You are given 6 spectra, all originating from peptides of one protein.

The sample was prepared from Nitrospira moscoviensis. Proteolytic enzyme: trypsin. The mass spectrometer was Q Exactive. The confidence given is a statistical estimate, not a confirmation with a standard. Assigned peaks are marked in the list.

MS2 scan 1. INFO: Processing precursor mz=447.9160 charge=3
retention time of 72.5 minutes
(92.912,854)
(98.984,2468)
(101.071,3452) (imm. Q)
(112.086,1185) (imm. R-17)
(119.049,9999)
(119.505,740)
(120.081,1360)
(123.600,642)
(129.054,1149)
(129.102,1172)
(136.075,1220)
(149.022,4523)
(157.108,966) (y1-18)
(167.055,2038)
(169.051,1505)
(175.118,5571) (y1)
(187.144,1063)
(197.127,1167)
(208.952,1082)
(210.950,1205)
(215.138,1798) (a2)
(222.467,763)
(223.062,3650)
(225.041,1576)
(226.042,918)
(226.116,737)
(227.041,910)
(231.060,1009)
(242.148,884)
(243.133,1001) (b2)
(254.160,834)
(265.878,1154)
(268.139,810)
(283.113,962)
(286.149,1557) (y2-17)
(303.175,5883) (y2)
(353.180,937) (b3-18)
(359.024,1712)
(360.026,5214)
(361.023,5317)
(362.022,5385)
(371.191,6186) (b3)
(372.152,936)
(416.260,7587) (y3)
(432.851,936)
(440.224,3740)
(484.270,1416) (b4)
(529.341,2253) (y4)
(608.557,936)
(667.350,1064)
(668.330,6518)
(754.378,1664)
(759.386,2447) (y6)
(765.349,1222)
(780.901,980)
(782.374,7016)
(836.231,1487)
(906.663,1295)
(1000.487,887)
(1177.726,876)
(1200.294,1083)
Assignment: LEQLVDDLIQR
Match confidence: 99%

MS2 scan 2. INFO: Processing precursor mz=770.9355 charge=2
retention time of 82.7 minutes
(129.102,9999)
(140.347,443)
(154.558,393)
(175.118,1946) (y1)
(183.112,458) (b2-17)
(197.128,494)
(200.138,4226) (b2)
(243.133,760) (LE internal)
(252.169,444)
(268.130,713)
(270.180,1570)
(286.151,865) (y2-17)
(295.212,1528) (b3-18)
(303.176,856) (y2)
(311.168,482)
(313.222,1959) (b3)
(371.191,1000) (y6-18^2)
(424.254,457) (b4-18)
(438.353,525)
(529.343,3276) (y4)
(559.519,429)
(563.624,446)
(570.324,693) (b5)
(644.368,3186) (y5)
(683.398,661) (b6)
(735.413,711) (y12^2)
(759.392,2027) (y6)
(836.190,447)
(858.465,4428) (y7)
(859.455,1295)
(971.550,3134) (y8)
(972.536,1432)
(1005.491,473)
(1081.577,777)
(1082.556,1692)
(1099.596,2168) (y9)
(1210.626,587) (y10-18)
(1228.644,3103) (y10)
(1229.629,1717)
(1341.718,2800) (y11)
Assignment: AKLEQLVDDLIQR
Match confidence: 99%

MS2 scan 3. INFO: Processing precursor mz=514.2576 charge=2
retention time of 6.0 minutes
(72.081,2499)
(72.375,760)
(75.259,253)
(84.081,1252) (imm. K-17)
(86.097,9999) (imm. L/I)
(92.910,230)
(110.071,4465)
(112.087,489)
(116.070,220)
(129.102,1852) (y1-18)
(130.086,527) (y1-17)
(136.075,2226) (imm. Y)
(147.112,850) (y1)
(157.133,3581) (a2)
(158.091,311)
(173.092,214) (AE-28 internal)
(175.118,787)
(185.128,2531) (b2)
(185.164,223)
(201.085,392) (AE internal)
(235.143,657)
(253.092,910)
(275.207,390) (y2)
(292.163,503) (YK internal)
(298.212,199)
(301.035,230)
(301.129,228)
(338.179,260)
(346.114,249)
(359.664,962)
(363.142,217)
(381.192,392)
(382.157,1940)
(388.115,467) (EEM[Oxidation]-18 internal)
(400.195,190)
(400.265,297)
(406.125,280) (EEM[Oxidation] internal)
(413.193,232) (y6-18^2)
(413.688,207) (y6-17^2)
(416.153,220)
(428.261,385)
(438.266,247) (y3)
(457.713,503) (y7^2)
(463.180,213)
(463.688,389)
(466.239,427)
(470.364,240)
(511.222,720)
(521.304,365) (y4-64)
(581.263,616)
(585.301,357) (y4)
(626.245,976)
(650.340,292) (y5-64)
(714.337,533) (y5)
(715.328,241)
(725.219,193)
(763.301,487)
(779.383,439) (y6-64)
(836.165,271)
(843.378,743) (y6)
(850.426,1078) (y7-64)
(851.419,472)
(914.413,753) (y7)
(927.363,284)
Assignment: LAEEM[Oxidation]YKK
Match confidence: 99%

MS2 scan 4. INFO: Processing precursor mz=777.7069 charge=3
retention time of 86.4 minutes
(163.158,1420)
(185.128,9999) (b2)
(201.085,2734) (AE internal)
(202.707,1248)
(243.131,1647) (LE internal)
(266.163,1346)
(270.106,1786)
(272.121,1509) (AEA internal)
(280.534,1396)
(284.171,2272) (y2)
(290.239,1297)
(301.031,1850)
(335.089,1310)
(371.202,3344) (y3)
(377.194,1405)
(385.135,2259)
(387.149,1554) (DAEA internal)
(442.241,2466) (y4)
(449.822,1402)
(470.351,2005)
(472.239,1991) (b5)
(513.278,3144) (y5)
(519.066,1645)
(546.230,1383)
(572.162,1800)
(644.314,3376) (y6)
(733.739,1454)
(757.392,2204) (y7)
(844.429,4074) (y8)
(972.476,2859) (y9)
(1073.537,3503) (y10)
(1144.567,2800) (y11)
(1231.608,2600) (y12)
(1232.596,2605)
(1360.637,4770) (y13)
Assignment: ALEGTDAEAIESATQSLMAASHK
Match confidence: 99%

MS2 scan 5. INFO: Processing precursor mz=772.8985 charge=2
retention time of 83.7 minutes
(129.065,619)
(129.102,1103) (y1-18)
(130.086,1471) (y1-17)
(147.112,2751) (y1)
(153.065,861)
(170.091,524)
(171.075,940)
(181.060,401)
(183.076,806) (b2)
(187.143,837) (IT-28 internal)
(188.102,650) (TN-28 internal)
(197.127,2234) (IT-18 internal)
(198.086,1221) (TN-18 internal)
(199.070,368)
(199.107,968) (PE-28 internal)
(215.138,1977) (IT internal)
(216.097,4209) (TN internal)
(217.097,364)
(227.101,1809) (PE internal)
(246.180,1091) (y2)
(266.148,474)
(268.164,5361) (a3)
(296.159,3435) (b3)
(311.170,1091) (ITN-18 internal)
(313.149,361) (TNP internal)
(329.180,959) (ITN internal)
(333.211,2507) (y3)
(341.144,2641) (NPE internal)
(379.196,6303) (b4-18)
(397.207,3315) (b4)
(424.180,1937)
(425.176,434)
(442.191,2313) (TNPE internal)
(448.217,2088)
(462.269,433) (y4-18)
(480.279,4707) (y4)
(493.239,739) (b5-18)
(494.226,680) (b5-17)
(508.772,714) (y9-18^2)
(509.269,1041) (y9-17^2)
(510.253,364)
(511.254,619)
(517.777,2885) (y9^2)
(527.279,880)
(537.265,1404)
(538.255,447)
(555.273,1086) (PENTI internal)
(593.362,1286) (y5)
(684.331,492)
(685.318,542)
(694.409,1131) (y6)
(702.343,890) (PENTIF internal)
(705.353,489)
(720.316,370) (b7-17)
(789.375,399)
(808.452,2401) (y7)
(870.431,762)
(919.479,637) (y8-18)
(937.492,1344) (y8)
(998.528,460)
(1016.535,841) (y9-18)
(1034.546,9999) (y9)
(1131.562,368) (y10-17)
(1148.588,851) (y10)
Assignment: [Gln->pyro-Glu]-QAITNPENTIFSVK
Match confidence: 99%

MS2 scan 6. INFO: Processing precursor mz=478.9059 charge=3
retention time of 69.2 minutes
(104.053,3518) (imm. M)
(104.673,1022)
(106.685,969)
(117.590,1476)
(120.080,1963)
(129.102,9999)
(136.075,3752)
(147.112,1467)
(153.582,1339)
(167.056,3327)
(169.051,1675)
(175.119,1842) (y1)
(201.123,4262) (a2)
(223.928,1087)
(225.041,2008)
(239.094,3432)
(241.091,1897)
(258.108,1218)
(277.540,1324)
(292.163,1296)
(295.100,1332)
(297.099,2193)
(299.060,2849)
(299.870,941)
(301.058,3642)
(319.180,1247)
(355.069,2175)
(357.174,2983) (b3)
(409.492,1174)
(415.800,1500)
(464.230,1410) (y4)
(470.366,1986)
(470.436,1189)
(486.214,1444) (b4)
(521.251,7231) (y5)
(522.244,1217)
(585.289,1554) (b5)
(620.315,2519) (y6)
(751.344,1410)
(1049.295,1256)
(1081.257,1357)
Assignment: DIQEVVMVGGMTR
Match confidence: 99%

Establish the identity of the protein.
Chaperone protein DnaK (dnaK, A0A0K2GDF1).

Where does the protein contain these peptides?
QAITNPENTIFSVK (57-70), AKLEQLVDDLIQR (298-310), LEQLVDDLIQR (300-310), DIQEVVMVGGMTR (328-340), ALEGTDAEAIESATQSLMAASHK (570-592), LAEEMYKK (593-600).

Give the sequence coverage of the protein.
The peptides include 71 of the 639 residues of the protein (11%).